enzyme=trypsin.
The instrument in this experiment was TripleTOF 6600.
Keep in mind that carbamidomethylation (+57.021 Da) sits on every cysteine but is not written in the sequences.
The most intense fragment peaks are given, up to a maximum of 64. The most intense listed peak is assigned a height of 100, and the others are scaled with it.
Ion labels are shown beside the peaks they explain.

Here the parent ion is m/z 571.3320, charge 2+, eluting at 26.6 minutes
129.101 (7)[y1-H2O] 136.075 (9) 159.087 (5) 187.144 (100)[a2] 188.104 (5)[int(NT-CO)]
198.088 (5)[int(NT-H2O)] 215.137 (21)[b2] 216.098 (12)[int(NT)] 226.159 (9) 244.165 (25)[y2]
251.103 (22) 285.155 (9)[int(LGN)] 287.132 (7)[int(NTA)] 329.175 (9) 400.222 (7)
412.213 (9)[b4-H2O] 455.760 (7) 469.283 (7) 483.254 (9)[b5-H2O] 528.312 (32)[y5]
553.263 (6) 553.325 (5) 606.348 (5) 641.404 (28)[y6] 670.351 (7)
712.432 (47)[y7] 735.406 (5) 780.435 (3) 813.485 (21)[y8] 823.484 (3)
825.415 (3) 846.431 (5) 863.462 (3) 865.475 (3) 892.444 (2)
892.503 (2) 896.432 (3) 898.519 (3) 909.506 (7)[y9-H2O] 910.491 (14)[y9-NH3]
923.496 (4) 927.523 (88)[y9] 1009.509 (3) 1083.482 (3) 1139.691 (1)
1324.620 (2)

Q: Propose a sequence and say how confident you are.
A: TLNTALGNLPK [99%]

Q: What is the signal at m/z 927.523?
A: The signal at m/z 927.523 is annotated y9: the last 9 residues (NTALGNLPK), charge 1+.